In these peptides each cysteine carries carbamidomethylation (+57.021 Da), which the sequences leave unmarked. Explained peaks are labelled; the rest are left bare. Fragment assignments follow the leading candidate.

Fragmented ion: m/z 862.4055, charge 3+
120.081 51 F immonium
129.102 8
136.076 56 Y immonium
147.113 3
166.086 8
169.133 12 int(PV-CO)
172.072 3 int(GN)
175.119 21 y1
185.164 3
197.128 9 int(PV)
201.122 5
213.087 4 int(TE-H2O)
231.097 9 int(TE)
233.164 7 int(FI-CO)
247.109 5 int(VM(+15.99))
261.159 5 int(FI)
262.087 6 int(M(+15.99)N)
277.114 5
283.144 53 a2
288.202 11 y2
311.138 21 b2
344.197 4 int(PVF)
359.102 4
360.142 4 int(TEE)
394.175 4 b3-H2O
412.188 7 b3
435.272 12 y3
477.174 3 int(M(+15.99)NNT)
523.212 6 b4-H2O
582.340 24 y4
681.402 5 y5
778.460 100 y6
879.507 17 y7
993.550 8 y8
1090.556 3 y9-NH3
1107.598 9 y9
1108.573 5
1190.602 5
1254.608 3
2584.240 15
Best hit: FYTEEGNYDLVM(+15.99)NNTPVFFIR [almost certain]
Modified residues: oxidation on M12
Elemental formula: C119H169N27O36S
Calculated monoisotopic mass: 2584.1944 Da
Precursor error: +0.1 ppm
Explained intensity: 88%
Backbone bonds with an ion: 11 of 20
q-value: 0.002
Neutral mass: 2584.195 Da
Order taken from the database: F1-Y2, E4-M12

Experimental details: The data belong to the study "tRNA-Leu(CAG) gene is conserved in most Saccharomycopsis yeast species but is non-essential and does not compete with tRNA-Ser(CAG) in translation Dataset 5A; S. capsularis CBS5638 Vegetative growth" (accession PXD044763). The biological source of the sample is Saccharomycopsis capsularis. Recorded for this sample: strain: CBS5638; material: cells; time: 3 days (vegetative growth); medium: YPD agar. Protein cleavage by trypsin. Analysis was carried out on Q Exactive. Processing: isotope clusters collapsed and converted to charge 1; other peaks left as measured.